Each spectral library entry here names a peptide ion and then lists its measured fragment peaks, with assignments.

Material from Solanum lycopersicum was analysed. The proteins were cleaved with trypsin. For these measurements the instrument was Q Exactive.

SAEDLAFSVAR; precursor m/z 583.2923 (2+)
```
mz=650.361 int=100 y6+
mz=579.325 int=76 y5+
mz=131.082 int=69 a2+
mz=878.474 int=52 y8+
mz=159.077 int=52 b2+
mz=1007.517 int=42 y9+
mz=763.445 int=39 y7+
mz=175.119 int=32 y1+
mz=432.257 int=30 y4+
mz=136.076 int=28
mz=718.400 int=23
mz=214.118 int=22
mz=201.087 int=21 internal AE
mz=952.495 int=20
mz=129.102 int=20
mz=171.113 int=18 internal VA
mz=120.081 int=16 F immonium
mz=476.271 int=15
mz=199.180 int=15
mz=403.146 int=15 b4+
mz=147.113 int=15
mz=173.092 int=15 internal AE-CO
mz=340.149 int=9
mz=789.434 int=9
mz=110.072 int=8
mz=245.076 int=8 internal ED
mz=227.066 int=8 internal ED-H2O
mz=217.081 int=8 internal ED-CO
mz=143.118 int=7 internal VA-CO
mz=768.385 int=7
mz=284.196 int=6
mz=197.092 int=6
mz=345.225 int=6 y3+
mz=130.086 int=6
mz=851.427 int=6
mz=155.082 int=6
mz=330.165 int=6
mz=186.124 int=6
mz=767.383 int=5
mz=246.156 int=5 y2+
```
Probability correct: 0.90